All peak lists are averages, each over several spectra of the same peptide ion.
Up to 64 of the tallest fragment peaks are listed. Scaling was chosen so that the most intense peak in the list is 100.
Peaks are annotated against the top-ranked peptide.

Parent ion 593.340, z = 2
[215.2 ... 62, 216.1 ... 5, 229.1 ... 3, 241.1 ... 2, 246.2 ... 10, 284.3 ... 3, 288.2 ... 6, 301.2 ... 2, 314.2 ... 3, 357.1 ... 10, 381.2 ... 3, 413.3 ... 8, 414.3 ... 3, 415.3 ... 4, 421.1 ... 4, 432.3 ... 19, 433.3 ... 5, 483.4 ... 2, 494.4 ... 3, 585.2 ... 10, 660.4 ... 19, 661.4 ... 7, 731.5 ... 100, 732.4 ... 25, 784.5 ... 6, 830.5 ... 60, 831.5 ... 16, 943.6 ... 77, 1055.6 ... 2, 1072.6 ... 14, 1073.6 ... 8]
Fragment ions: y2 +VK at 246.2 | y4 +GE at 432.3 | y6 +EV at 660.4 | y7 +A at 731.5 | y8 +V at 830.5 | y9 +L at 943.6 | y10 +E at 1072.6 | y2-NH3 at 229.1 | y4-NH3 at 415.3 | y10-NH3 at 1055.6 | a2 at 215.2 | y7-H2O++ or y3-H2O at 357.1 | parent-NH3++ at 585.2 | y4 isotope at 433.3 | y6 isotope at 661.4 | y7 isotope at 732.4 | y8 isotope at 831.5 | y10 isotope at 1073.6
Ranking:
- LELVAEVGEVK	firm
Formula: C53H92N12O18
Share of listed intensity explained: 90%
Source protein: T-protein (tyrA, P07023)
Protein positions: 27-37
Protein's organism: Escherichia coli
Stretches of unproven order: E6-V7, G8-E9, V10-K11

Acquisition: Sample source (organism): Escherichia coli. Tandem mass spectra were obtained by HCD. MS2 resolution: low (0.5 m/z tolerance).